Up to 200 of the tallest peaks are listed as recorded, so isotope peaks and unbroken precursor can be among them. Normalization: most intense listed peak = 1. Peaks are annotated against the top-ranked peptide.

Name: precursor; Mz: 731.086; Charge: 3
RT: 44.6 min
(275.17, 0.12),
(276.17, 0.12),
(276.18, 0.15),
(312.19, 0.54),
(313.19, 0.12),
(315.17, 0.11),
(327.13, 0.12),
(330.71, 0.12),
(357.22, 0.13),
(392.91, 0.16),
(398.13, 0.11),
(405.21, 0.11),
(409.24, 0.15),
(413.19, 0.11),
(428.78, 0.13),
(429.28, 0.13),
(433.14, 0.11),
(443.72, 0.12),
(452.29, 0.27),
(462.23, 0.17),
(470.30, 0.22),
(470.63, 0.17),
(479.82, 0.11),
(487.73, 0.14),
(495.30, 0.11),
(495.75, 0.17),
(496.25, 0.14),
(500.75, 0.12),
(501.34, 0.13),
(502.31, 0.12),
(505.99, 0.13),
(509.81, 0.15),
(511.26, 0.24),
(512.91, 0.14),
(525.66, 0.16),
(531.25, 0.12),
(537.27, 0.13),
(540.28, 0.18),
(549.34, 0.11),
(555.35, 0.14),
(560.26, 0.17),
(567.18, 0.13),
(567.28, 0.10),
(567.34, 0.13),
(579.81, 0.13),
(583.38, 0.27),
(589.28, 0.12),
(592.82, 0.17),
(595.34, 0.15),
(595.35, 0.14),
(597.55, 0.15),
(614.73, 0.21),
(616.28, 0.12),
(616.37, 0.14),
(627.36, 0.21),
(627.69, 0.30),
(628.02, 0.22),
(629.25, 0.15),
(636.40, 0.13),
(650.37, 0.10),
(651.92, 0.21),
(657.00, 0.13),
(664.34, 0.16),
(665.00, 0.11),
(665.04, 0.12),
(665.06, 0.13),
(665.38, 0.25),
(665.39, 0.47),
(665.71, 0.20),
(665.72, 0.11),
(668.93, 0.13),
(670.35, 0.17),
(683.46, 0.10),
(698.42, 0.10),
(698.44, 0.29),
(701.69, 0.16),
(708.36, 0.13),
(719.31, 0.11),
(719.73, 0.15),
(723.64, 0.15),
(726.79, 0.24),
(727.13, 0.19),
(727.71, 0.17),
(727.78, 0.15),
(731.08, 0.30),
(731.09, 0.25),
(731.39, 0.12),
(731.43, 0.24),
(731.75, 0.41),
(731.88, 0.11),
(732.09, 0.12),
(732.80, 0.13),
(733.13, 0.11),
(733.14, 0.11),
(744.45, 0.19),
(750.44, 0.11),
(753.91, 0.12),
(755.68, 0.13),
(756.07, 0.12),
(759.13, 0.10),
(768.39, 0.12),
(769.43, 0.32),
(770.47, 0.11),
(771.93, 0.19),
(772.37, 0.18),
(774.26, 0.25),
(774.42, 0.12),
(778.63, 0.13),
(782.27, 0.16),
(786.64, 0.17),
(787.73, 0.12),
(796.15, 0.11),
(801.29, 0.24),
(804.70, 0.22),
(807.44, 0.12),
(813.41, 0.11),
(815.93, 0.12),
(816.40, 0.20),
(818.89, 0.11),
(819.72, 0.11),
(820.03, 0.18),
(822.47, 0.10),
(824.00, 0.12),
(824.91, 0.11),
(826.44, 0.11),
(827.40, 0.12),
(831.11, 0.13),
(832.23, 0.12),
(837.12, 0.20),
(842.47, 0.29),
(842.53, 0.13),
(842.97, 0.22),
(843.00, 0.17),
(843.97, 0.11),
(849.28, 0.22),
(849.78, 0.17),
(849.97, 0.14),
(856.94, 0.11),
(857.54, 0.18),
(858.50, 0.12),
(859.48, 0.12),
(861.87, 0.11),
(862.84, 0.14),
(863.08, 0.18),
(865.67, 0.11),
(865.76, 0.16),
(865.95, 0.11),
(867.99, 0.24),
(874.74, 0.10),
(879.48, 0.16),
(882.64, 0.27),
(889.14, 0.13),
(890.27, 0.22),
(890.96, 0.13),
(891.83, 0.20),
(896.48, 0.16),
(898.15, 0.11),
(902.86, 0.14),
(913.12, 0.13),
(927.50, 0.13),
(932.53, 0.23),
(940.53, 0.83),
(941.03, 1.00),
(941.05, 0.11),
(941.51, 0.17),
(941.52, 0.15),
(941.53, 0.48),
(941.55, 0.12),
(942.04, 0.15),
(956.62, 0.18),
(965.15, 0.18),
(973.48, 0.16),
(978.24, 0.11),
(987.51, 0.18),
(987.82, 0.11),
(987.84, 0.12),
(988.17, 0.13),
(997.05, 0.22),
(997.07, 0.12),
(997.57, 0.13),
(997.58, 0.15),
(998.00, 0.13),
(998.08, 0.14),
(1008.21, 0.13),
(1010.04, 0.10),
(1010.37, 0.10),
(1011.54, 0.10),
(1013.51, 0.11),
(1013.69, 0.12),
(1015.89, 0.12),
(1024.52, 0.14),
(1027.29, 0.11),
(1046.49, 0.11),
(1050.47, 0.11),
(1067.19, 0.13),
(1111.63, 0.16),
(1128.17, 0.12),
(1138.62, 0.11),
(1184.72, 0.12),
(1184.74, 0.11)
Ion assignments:
mz,ion
275.17,y2
501.34,y4
616.37,y5
744.45,y6
857.54,y7
429.28,y7^2
956.62,y8
750.44,y14^2
842.47,y16^2
940.53,y18^2
627.36,y18^3
997.05,y19^2
312.19,b3
409.24,b4
595.34,b6
807.44,b8
470.30,y8-NH3^2
583.38,y11-H2O^2
731.08,precursor^3
313.19,b3+i
627.69,y18^3+i
628.02,y18^3+2i
842.97,y16^2+i
Suggested sequence: TPLPVSPDNSAGVVLKDLLKQ
Certainty: 99%
Other contenders: none
PTMs: none | Formula: C98H167N25O31 | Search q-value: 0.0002 | Source protein: Thyroid hormone receptor interactor 11 (Trip11, B2RY51) | Protein positions: 1956-1976 | Species: Mus musculus | Residues the ladder does not order: T1-P2, N9-V13, K20-Q21

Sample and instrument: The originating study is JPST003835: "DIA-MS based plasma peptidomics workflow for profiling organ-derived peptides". The analysed material came from Mus musculus. Experimental condition: material: pancreas; extract: endogenous peptide extract. The peptides were not produced by a protease digestion step. The experiment used timsTOF HT as its mass spectrometer.